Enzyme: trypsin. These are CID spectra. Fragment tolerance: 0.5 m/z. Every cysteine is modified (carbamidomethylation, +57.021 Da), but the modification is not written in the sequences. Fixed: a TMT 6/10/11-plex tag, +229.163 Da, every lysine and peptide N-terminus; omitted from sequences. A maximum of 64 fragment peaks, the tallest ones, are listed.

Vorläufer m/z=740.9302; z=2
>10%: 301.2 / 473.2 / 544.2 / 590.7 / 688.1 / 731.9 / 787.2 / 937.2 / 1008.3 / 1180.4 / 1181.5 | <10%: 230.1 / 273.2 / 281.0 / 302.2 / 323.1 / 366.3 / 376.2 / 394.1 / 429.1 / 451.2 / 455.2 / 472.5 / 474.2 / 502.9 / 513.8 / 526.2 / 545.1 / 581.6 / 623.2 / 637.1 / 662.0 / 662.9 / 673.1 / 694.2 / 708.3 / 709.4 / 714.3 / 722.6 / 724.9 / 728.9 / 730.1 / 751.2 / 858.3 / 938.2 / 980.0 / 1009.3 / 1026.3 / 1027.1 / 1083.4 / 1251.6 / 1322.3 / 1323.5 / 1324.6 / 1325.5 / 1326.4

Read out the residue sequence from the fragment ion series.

Precursor (2+) at m/z 740.9302: neutral mass 1479.846 Da.

y series read C-terminus first; origin at water plus a proton (19.018):
y1 376.2: +357.2 = K(+229.16)
y2 473.2: +97.0 = P
y3 544.2: +71.0 = A
y(n) 730.1: +185.9 = perhaps W, or A + D, or E + G, or S + V (order unknown)
y(n) 787.2: +57.1 = G
y(n) 858.3: +71.1 = A
y(n) 1026.3: +168.0 = perhaps A + P (order unknown)
y(n) 1083.4: +57.1 = G
y(n) 1180.4: +97.0 = P
Taking the last y ion from MH+ leaves 300.5 = A with the terminal +229.16

b series (read from the N-terminus; start 1.007, a proton):
b1 301.2: +300.2 = A with the terminal +229.16
b(n) 623.2: +322.0 = a gap that this step does not resolve
b(n) 694.2: +71.0 = A
b(n) 937.2: +243.0 = perhaps D + Q, or E + N, or G + W, or R + S (order unknown)
b(n) 1008.3: +71.1 = A
Interval from the last b ion to the full peptide (MH+ less H2O): 454.5 = perhaps K(+229.16) + P (order unknown)

Reading, N- to C-terminus: APG<gap 168.0>AG<gap 185.9>APK (unresolved stretches are given as masses).

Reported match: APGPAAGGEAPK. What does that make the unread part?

PA accounts for the 168.0 gap (calc. 168.090).
GE accounts for the 185.9 gap (calc. 186.064).
Calculated mass 1479.845 Da; observed 1479.846 Da.

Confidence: very strong, 99%
Annotation: 273.2 a(1); 301.2 b(1); 376.2 y(1); 394.1 y(6)++; 473.2 y(2); 474.2 y(2) 13C; 513.8 y(9)++; 544.2 y(3); 545.1 y(3) 13C; 581.6 y(11)-H2O++; 590.7 y(11)++; 623.2 b(5); 694.2 b(6); 730.1 y(5); 731.9 precursor-H2O++; 787.2 y(6); 858.3 y(7); 937.2 b(9); 938.2 b(9) 13C; 1008.3 b(10); 1026.3 y(9); 1027.1 y(9) 13C; 1083.4 y(10); 1180.4 y(11); 1181.5 y(11) 13C